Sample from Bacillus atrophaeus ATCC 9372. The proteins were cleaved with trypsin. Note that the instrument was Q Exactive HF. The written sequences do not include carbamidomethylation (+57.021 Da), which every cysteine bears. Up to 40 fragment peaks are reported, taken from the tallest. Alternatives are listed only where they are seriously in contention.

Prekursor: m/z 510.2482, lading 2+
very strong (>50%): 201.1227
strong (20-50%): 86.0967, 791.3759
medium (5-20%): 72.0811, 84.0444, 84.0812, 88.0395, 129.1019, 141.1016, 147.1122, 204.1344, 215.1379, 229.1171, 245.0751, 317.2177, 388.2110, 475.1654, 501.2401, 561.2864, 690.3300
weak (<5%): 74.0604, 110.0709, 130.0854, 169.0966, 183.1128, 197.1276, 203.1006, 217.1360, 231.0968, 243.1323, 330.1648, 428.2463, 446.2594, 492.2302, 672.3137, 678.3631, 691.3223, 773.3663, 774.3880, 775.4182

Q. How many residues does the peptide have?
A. Peptide length = 9 residues.

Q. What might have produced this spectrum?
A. DLTEDELGK (99%)

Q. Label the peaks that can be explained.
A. 74.0604: Imm-T, 84.0444: Imm-E-H2O, 84.0812: Imm-K-NH3, 86.0967: Imm-L/I, 88.0395: a1, 129.1019: y1-H2O, 130.0854: y1-NH3, 147.1122: y1, 197.1276: int LT-H2O, 201.1227: a2, 203.1006: int TE-CO, 204.1344: y2, 215.1379: int LT, 229.1171: b2, 231.0968: int TE, 243.1323: int EL, 245.0751: int ED, 317.2177: y3, 330.1648: b3, 428.2463: y4-H2O, 446.2594: y4, 475.1654: int TEDE, 501.2401: parent-H2O 2+, 561.2864: y5, 672.3137: y6-H2O, 690.3300: y6, 773.3663: y7-H2O, 791.3759: y7

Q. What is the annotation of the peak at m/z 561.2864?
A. m/z 561.2864, ion y5, the last 5 residues (DELGK), charge 1+.

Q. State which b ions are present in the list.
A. b2 and b3.

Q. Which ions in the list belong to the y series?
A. y1, y2, y3, y4, y5, y6 and y7.